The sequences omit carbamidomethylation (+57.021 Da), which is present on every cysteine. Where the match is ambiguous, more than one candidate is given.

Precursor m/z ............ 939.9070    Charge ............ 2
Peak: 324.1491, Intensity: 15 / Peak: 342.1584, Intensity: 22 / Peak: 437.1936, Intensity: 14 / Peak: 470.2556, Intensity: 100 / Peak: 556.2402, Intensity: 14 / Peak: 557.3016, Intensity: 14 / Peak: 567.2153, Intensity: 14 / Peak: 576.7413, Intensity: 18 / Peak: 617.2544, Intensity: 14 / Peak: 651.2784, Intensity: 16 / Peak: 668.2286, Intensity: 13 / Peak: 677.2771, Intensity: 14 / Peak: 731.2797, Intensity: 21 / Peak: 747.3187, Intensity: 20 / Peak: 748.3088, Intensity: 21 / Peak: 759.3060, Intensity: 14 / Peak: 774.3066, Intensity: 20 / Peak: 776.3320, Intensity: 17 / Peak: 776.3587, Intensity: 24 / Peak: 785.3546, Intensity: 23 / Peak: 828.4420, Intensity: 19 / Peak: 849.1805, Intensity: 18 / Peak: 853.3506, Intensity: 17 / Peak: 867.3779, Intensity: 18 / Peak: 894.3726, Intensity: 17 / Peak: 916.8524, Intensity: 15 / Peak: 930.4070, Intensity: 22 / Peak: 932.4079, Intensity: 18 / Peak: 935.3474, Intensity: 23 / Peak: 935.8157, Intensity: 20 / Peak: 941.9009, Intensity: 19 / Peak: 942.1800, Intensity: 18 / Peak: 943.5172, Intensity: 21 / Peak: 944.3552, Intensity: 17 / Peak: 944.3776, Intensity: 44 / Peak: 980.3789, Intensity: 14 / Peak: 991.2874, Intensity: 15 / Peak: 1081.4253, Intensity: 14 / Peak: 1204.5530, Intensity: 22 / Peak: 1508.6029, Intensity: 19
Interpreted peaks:
470.2556,y4
576.7413,b9++
747.3187,b6
776.3320,y13-NH3++
894.3726,b7
Likeliest peptide: FYNNHAFEEQEPPEK
ID confidence: 90%
Elemental formula: C85H115N21O28
Theoretical neutral mass: 1877.8220 Da
Bond coverage: 4 of 14
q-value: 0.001
Neutral mass: 1877.799 Da
Stretches of unproven order: F1-A6, Q10-E11, P12-K15

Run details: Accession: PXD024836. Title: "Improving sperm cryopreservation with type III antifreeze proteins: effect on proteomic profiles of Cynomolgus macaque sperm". Recorded for this sample: organism: Macaca fascicularis; material: sperm. Protease: trypsin. Tandem mass spectra were obtained on timsTOF Pro.